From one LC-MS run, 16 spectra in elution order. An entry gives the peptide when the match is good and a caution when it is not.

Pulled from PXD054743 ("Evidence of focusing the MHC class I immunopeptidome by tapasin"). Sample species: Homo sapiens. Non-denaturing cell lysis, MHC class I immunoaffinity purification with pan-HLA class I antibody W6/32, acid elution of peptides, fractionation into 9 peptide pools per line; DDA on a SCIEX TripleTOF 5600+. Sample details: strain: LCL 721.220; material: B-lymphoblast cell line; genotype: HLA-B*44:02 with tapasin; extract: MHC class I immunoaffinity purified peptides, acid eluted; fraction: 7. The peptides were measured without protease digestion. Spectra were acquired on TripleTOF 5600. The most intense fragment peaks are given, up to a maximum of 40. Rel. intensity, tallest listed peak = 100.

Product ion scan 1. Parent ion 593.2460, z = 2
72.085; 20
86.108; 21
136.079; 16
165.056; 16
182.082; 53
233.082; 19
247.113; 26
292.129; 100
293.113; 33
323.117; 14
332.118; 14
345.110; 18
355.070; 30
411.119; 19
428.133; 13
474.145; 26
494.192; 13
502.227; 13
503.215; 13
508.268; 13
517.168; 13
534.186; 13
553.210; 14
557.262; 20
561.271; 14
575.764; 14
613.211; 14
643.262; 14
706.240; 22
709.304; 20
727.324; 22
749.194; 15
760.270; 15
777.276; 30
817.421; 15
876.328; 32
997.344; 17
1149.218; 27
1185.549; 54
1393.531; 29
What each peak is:
- 182.082: y1 +Y
- 706.240: b6
- 777.276: b7 +A
- 876.328: b8 +V
- 292.129: y2-H2O
- 293.113: y2-NH3
Proposed sequence: MENDDTAVQY - 0.90
Modified residues: none
Calculated monoisotopic mass: 1184.4656 Da
Explained intensity: 30%
Bond coverage: 4 of 9
Protein's organism: Homo sapiens
Precursor neutral mass: 1184.477 Da

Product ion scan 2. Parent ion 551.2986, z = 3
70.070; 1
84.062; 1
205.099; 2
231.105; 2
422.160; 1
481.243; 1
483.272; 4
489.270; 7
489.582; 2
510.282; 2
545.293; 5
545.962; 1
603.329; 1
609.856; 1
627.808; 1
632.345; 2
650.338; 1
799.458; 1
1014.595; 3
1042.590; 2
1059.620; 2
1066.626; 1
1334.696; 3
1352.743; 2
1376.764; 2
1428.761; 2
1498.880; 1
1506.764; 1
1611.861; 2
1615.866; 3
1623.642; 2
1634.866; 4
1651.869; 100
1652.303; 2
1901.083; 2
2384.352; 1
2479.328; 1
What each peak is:
- 205.099: y1 +W
- 603.329: y4 +REL
- 1014.595: y7 +RVR
- 1334.696: b10
- 632.345: y9-NH3^2
- 1376.764: y10-NH3
- 545.293: prec-H2O^3
- 1651.869: prec
Proposed sequence: EELHERVRRELW - 0.90
Modified residues: none
Calculated monoisotopic mass: 1650.8590 Da
Explained intensity: 68%
Bond coverage: 4 of 11
Protein's organism: Homo sapiens
Precursor neutral mass: 1650.874 Da

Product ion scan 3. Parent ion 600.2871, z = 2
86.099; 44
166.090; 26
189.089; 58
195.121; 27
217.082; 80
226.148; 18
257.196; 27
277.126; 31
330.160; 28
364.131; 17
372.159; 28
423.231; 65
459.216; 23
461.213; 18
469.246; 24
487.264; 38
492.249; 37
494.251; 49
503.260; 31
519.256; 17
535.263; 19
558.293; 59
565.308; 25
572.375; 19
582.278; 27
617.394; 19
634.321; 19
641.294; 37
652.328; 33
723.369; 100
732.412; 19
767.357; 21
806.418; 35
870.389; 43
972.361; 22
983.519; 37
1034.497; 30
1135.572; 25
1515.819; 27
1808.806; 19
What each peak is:
- 423.231: y3 +KEF
- 565.308: y5 +AA
- 652.328: y6 +S
- 723.369: y7 +A
- 870.389: y8 +M(ox)
- 492.249: y9^2 +I
- 217.082: b2 +SE
- 330.160: b3 +I
- 1034.497: b10
- 634.321: y6-H2O
- 189.089: a2
- 86.099: imm L/I
Proposed sequence: SEIM(ox)ASAAKEF - 0.99
Modified residues: oxidation on M4
Calculated monoisotopic mass: 1198.5540 Da
Explained intensity: 43%
Bond coverage: 7 of 10
Protein's organism: Homo sapiens
Precursor neutral mass: 1198.560 Da

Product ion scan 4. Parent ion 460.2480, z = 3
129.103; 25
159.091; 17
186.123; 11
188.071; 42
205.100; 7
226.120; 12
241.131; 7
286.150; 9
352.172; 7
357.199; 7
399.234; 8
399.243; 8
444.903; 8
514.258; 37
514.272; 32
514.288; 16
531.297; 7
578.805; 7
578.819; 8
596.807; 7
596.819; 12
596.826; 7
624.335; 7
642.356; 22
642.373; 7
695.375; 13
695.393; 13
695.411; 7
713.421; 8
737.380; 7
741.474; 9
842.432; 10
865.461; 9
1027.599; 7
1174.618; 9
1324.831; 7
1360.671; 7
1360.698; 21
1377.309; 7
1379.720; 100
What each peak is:
- 205.100: y1 +W
- 352.172: y2 +F
- 865.461: y7
- 286.150: b2 +RE
- 399.234: b3 +I
- 514.258: b4 +D
- 642.356: b5 +K
- 357.199: b6^2 +A
- 842.432: b7 +E
- 514.288: b9^2 +GK
- 1174.618: b10 +F
- 624.335: b5-H2O
- 695.375: b6-H2O
- 578.805: b10-H2O^2
- 159.091: imm W
Proposed sequence: REIDKAEGKFW - 0.99
Modified residues: none
Calculated monoisotopic mass: 1377.7041 Da
Explained intensity: 33%
Bond coverage: 8 of 10
Protein's organism: Homo sapiens
Precursor neutral mass: 1377.722 Da

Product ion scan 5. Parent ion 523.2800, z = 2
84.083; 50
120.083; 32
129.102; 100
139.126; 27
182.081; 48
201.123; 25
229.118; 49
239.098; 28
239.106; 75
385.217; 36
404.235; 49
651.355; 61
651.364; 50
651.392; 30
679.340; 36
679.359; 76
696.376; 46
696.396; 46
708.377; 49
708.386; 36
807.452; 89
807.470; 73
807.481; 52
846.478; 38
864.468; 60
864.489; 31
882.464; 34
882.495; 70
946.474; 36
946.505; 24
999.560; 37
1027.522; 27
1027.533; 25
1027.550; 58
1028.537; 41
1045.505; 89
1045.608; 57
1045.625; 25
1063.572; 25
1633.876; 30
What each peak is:
- 182.081: y1 +Y
- 239.106: y2 +G
- 946.474: y7
- 229.118: b2 +VE
- 385.217: b3 +R
- 679.359: b5 +FF
- 807.452: b6 +K
- 404.235: b6^2
- 864.468: b7 +G
- 846.478: b7-H2O
- 201.123: a2
- 651.364: a5
- 120.083: imm F
Proposed sequence: VERFFKGY - 0.99
Modified residues: none
Calculated monoisotopic mass: 1044.5393 Da
Explained intensity: 35%
Bond coverage: 6 of 7
Precursor neutral mass: 1044.545 Da

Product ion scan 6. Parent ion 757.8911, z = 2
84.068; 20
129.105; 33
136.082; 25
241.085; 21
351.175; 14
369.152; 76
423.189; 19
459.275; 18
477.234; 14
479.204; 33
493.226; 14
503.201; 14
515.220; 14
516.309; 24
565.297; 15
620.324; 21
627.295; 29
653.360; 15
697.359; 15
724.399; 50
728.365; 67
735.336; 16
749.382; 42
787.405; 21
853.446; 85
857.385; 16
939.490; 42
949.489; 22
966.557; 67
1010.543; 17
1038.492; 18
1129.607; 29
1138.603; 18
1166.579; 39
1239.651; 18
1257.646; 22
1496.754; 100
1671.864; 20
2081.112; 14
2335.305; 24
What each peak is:
- 516.309: y4
- 653.360: y5 +H
- 724.399: y6 +A
- 853.446: y7 +E
- 565.297: y9^2 +YL
- 1257.646: y10 +Q
- 949.489: y8-NH3
- 1239.651: y10-H2O
- 620.324: y10-H2O^2
Proposed sequence: QEQYLEAHDRLL - 0.99
Modified residues: none
Calculated monoisotopic mass: 1513.7525 Da
Explained intensity: 23%
Bond coverage: 6 of 11
Protein's organism: Homo sapiens
Precursor neutral mass: 1513.768 Da

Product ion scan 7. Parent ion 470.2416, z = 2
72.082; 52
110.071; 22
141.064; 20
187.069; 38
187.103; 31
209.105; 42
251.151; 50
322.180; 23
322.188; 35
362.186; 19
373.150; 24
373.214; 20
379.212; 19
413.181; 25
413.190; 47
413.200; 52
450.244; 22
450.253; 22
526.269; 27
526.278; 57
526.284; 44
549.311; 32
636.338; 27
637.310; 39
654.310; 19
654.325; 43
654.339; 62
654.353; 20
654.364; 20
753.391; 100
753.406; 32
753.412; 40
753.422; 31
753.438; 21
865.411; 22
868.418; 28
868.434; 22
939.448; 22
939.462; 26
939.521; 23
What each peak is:
- 413.190: y3 +HAW
- 526.278: y4 +L
- 654.339: y5 +Q
- 753.406: y6 +V
- 868.434: y7 +D
- 187.069: b2 +AD
- 637.310: y5-NH3
- 322.188: int LHA
- 379.212: int QLH
- 450.244: int QLHA
- 72.082: imm V
- 110.071: imm H
Proposed sequence: ADVQLHAW - 0.99
Modified residues: none
Calculated monoisotopic mass: 938.4610 Da
Explained intensity: 34%
Bond coverage: 5 of 7
Protein's organism: Homo sapiens
Precursor neutral mass: 938.469 Da

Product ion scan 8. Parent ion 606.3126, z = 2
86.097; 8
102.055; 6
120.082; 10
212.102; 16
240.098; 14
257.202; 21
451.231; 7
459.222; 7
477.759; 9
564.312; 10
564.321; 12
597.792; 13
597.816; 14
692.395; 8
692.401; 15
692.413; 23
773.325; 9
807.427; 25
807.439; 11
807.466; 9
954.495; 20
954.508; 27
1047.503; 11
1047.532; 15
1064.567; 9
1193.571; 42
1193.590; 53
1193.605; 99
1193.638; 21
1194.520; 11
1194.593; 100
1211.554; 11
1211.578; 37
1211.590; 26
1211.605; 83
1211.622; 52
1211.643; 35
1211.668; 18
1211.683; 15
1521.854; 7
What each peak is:
- 451.231: y3 +REF
- 564.312: y4 +L
- 692.413: y5 +K
- 807.439: y6 +D
- 954.508: y7 +F
- 477.759: y7^2
- 240.098: b2-H2O
- 597.792: prec-NH3^2
- 1211.605: prec
- 86.097: imm L/I
- 102.055: imm E
- 120.082: imm F
Proposed sequence: QEFDKLREF - 0.90
Modified residues: none
Calculated monoisotopic mass: 1210.5982 Da
Explained intensity: 23%
Bond coverage: 5 of 8
Protein's organism: Homo sapiens
Precursor neutral mass: 1210.611 Da

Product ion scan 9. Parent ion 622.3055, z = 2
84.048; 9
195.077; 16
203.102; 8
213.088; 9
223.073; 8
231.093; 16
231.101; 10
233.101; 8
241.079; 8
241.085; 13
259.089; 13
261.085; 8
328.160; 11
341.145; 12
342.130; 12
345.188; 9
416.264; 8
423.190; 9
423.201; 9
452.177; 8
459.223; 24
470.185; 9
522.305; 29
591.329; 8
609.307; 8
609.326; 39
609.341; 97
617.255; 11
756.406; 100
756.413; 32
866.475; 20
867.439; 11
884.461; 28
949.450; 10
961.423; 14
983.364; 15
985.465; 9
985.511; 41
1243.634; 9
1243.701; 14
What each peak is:
- 522.305: y4
- 609.341: y5 +S
- 756.406: y6 +F
- 884.461: y7 +Q
- 985.511: y8 +T
- 259.089: b2 +EE
- 591.329: y5-H2O
- 867.439: y7-NH3
- 241.079: b2-H2O
- 342.130: b3-H2O
- 470.185: b4-H2O
- 617.255: b5-H2O
- 231.101: a2
- 345.188: int STR
Proposed sequence: EETQFSTRVF - 0.99
Modified residues: none
Calculated monoisotopic mass: 1242.5881 Da
Explained intensity: 53%
Bond coverage: 5 of 9
Protein's organism: Homo sapiens
Precursor neutral mass: 1242.596 Da

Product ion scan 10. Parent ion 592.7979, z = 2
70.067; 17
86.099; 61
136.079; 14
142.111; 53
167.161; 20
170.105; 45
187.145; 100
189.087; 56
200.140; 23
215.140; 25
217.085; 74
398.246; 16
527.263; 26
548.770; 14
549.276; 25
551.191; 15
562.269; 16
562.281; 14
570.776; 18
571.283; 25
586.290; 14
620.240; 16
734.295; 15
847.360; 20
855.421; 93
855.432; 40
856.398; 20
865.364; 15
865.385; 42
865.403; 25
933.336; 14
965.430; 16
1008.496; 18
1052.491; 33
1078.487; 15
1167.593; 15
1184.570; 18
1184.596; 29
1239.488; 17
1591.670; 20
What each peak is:
- 586.290: y4
- 855.421: y7 +PTA
- 549.276: y9^2 +EL
- 217.085: b2 +SE
- 189.087: a2
- 70.067: imm P
- 86.099: imm L/I
Proposed sequence: SELPTAKEYF - 0.90
Modified residues: none
Calculated monoisotopic mass: 1183.5761 Da
Explained intensity: 29%
Bond coverage: 4 of 9
Protein's organism: Homo sapiens
Precursor neutral mass: 1183.581 Da

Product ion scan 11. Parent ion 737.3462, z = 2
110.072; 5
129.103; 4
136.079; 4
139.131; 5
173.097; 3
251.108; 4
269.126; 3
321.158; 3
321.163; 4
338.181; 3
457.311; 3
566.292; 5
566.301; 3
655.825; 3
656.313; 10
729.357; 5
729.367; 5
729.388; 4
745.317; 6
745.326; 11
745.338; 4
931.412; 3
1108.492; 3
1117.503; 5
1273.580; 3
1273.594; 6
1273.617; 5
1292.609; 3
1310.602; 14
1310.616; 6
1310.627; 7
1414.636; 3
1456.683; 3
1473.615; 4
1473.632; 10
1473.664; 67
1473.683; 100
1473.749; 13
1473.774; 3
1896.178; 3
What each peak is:
- 338.181: y2 +RY
- 566.292: y4 +VE
- 729.357: y5 +Y
- 931.412: y7 +SD
- 1117.503: y8 +W
- 1273.594: y9 +R
- 745.326: b6
- 1292.609: b10
- 321.158: y2-NH3
- 1473.683: prec
Proposed sequence: AERWSDYVERY - 0.90
Modified residues: none
Calculated monoisotopic mass: 1472.6684 Da
Explained intensity: 40%
Bond coverage: 7 of 10
Protein's organism: Homo sapiens
Precursor neutral mass: 1472.678 Da

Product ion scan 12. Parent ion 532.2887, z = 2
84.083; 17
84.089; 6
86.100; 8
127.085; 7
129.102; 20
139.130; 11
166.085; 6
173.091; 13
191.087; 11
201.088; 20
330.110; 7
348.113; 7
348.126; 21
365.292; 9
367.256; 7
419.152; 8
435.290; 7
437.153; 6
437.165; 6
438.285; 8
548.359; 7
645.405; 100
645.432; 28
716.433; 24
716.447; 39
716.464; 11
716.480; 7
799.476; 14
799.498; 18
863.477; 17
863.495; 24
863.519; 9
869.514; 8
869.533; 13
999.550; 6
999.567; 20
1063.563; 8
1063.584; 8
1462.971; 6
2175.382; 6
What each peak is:
- 166.085: y1 +F
- 548.359: y4 +IRI
- 645.405: y5 +P
- 716.447: y6 +A
- 863.477: y7 +M(ox)
- 201.088: b2 +AE
- 348.126: b3 +M(ox)
- 419.152: b4 +A
- 799.476: y7-CH4SO
- 330.110: b3-H2O
- 173.091: a2
- 1063.563: prec
- 438.285: int APIR
Proposed sequence: AEM(ox)APIRIF - 0.99
Modified residues: oxidation on M3
Calculated monoisotopic mass: 1062.5532 Da
Explained intensity: 46%
Bond coverage: 5 of 8
Protein's organism: Homo sapiens
Precursor neutral mass: 1062.563 Da

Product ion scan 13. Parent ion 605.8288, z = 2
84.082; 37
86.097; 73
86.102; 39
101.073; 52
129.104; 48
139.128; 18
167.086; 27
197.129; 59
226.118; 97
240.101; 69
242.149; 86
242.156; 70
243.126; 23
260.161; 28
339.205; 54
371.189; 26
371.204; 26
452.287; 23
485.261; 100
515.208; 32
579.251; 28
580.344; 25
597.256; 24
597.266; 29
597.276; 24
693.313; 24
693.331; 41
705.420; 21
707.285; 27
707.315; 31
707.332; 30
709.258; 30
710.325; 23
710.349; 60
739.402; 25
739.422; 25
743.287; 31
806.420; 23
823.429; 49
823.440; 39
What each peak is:
- 260.161: y2 +QI
- 597.266: b5
- 710.349: b6 +L
- 823.429: b7 +L
- 242.149: y2-H2O
- 371.189: y3-NH3
- 240.101: b2-H2O
- 579.251: b5-H2O
- 693.313: b6-NH3
- 806.420: b7-NH3
- 339.205: int PQL
- 452.287: int PQLL
- 580.344: int PQLLQ
- 86.097: imm L/I
Proposed sequence: QENPQLLQQI - 0.80 or QEQPNLLQQL - 0.10
Different peptides fit this precursor.
Precursor neutral mass: 1209.643 Da

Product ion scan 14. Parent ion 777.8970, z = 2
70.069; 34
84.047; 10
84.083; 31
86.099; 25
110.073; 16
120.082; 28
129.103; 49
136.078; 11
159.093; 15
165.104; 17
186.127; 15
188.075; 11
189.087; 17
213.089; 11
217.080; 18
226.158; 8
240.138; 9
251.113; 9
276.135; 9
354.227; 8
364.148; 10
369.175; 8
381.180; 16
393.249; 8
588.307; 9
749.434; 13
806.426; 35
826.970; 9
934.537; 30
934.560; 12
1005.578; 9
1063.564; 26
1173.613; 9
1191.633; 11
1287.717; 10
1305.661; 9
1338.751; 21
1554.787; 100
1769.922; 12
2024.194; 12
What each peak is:
- 806.426: y6
- 1063.564: y8 +EK
- 1191.633: y9 +Q
- 217.080: b2 +SE
- 364.148: b3 +F
- 1173.613: y9-H2O
- 189.087: a2
- 120.082: imm F
- 159.093: imm W
Proposed sequence: SEFQEKGFRIQW - 0.90
Modified residues: none
Calculated monoisotopic mass: 1553.7627 Da
Explained intensity: 24%
Bond coverage: 4 of 11
Protein's organism: Homo sapiens
Precursor neutral mass: 1553.779 Da

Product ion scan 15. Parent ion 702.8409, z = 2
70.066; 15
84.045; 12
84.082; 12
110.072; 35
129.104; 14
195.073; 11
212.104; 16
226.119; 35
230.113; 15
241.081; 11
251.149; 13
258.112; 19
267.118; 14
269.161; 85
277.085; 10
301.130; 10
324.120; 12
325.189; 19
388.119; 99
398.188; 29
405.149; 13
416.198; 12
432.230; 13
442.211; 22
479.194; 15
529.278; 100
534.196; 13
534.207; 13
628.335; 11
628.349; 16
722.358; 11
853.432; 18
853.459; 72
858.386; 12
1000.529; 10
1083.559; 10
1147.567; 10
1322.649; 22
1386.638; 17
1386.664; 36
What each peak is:
- 269.161: y2 +HL
- 432.230: y3 +Y
- 529.278: y4 +P
- 628.349: y5 +V
- 853.459: y7 +PQ
- 1000.529: y8 +F
- 1147.567: y9 +M(ox)
- 258.112: b2 +QE
- 405.149: b3 +M(ox)
- 241.081: b2-NH3
- 388.119: b3-NH3
- 534.207: b4-H2O
- 858.386: b7-H2O
- 230.113: a2
- 226.119: int PQ
- 277.085: int EM(ox)
- 301.130: int YH
- 325.189: int PQV
- 70.066: imm P
- 84.045: imm E-H2O
- 110.072: imm H
Proposed sequence: QEM(ox)FPQVPYHL - 0.99
Modified residues: oxidation on M3
Calculated monoisotopic mass: 1403.6544 Da
Explained intensity: 67%
Bond coverage: 7 of 10
Protein's organism: Homo sapiens
Precursor neutral mass: 1403.667 Da

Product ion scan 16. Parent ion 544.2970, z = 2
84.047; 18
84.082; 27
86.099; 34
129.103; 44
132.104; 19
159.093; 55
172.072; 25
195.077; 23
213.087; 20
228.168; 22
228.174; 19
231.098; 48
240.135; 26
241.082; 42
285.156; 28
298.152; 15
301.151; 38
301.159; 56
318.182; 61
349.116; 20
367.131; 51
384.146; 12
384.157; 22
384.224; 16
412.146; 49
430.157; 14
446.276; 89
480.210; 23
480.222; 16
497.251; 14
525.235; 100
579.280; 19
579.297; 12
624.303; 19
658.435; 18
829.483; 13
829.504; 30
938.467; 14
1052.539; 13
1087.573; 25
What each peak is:
- 132.104: y1 +L
- 318.182: y2 +W
- 446.276: y3 +K
- 658.435: y5 +IV
- 829.483: y7 +GN
- 430.157: b4
- 241.082: b2-H2O
- 412.146: b4-H2O
- 525.235: b5-H2O
- 624.303: b6-H2O
- 938.467: b8-H2O
- 231.098: a2
- 1087.573: prec
- 172.072: int GN
- 285.156: int GNI
- 384.224: int GNIV
- 84.082: imm K-NH3
- 86.099: imm L/I
- 159.093: imm W
Proposed sequence: EEGNIVKWL - 0.99
Modified residues: none
Calculated monoisotopic mass: 1086.5710 Da
Explained intensity: 57%
Bond coverage: 5 of 8
Protein's organism: Homo sapiens
Precursor neutral mass: 1086.579 Da